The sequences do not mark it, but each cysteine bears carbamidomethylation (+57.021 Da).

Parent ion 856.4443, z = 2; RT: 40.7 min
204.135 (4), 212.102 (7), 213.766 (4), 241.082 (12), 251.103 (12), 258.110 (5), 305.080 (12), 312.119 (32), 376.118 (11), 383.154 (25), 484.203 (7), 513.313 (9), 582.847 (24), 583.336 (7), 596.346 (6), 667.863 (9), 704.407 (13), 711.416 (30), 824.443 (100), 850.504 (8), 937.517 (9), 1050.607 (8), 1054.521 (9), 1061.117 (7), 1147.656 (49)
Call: [Acetyl]-M[Oxidation]DAATPLSRPTPQLR
Assignment confidence: 0.90
Chemical formula: C72H122N22O24S; Calculated mass: 1710.8723 Da; Error: +1.0 ppm; Share of listed intensity explained: 84%; Bonds covered: 5 of 14; From protein: Uncharacterized protein (LMXM_13_0070, E9AP41); Protein positions: 1-15; Order not fixed by the main ion series: M1-D2, A4-T5, P6-R9, P10-T11, P12-R15
Fragment annotation:
| m/z | ion |
|---|---|
| 513.313 | y4 |
| 711.416 | y6 |
| 582.847 | y10++ |
| 704.407 | y13++ |
| 305.080 | b2 |
| 376.118 | b3 |
| 596.346 | y5-H2O |
| 937.517 | y8-NH3 |
| 1050.607 | y9-NH3 |
| 1147.656 | y10-NH3 |
| 241.082 | b2-CH4SO |
| 312.119 | b3-CH4SO |
| 383.154 | b4-CH4SO |
| 484.203 | b5-CH4SO |
| 824.443 | parent-CH4SO++ |
| 258.110 | int DAA |

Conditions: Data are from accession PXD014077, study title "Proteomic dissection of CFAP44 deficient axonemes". Sample origin: Leishmania mexicana MHOM/GT/2001/U1103. Sample details: strain: MHOM/GT/2001/U1103 Cas9 T7; material: flagellar skeletons (axonemes) of promastigotes; genotype: parental (Cas9 T7); extract: detergent- and salt-insoluble flagellar skeleton fraction. The digest was prepared with trypsin. MS2 spectra: HCD, acquired on Q Exactive.